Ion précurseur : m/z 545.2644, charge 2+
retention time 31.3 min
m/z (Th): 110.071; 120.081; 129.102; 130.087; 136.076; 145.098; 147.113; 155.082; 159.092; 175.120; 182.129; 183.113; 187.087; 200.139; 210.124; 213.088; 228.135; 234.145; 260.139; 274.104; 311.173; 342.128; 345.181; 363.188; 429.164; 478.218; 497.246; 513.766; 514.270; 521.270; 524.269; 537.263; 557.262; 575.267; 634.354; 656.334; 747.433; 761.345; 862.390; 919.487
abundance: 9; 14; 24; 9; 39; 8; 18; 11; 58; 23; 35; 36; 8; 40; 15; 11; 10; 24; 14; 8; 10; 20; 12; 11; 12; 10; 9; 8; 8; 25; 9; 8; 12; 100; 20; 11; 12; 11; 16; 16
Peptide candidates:
  QVTWPDESK | near certain, 99%
Formula: C48H72N12O17 | Explained intensity: 57% | Cleavages seen: 7 of 8 | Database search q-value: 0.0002 | Cleavage: one end was not made by the enzyme
Peak assignments:
147.113  y1
234.145  y2
363.188  y3
478.218  y4
575.267  y5
761.345  y6
862.390  y7
228.135  b2
129.102  y1-H2O
130.087  y1-NH3
345.181  y3-H2O
557.262  y5-H2O
210.124  b2-H2O
311.173  b3-H2O
497.246  b4-H2O
200.139  a2
213.088  internal PD
342.128  internal PDE
429.164  internal PDES
159.092  imm. W

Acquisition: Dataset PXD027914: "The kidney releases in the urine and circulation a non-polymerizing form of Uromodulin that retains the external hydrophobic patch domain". Sampled organism(s): Homo sapiens. The sample: material: urine; method: Orbitrap Exploris 480, FAIMS 3 compensation voltages, 180 min gradient. The proteins were cleaved with trypsin. Peptides were fragmented with HCD.